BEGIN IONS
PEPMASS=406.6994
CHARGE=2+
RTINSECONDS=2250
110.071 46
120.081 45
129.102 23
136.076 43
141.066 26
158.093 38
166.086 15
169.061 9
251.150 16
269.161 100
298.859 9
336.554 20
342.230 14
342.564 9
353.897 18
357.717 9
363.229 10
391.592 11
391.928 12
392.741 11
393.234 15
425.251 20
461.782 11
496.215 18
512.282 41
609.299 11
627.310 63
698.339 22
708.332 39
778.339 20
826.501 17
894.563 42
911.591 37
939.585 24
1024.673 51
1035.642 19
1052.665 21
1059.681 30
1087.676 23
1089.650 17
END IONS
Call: NADSGVHL
Probability correct: 99%
Modified residues: none | Chemical formula: C33H53N11O13 | Precursor mass error: +2.2 ppm | Explained intensity: 34% | Backbone bonds with an ion: 4 of 7 | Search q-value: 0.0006 | Protein's organism: Homo sapiens
Peak assignments: 110.071 -> immonium H, 158.093 -> a2, 169.061 -> b2-17, 251.150 -> y2-18, 269.161 -> y2, 425.251 -> y4, 512.282 -> y5, 609.299 -> y6-18, 627.310 -> y6

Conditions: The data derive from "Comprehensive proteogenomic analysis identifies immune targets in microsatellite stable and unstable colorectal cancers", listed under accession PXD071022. Sample source (organism): Homo sapiens. Recorded for this sample: material: primary tumor tissue (colon); clinical group: colorectal adenocarcinoma; extract: HLA class I peptides (W6/32 immunoprecipitation). Protease: none. Acquisition instrument: Orbitrap Ascend.